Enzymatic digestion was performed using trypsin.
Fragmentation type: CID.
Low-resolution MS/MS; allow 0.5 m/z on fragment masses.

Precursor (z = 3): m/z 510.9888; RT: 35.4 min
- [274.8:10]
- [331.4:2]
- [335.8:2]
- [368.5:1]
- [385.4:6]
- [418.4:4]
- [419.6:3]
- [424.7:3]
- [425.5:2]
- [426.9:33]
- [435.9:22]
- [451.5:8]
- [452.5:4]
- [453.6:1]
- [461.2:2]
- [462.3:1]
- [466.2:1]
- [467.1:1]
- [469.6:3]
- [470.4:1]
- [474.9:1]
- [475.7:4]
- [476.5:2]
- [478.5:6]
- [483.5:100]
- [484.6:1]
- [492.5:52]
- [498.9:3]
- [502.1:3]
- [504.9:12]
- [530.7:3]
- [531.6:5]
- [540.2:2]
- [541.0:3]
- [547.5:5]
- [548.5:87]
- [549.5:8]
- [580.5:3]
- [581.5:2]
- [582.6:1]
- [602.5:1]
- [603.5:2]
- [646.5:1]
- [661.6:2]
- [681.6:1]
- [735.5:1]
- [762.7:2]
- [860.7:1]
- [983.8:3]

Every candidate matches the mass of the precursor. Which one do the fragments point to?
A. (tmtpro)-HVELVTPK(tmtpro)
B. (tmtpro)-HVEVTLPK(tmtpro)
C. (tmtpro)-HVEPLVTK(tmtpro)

B, namely (tmtpro)-HVEVTLPK(tmtpro).

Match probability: 0.99
Peak labels:
483.5,b6-H2O++
548.5,y2
492.5,b6++
426.9,b5-H2O++
435.9,b5++
274.8,y2++
549.5,y2 isotope
451.5,y1
385.4,b4++
983.8,b6
541.0,b7++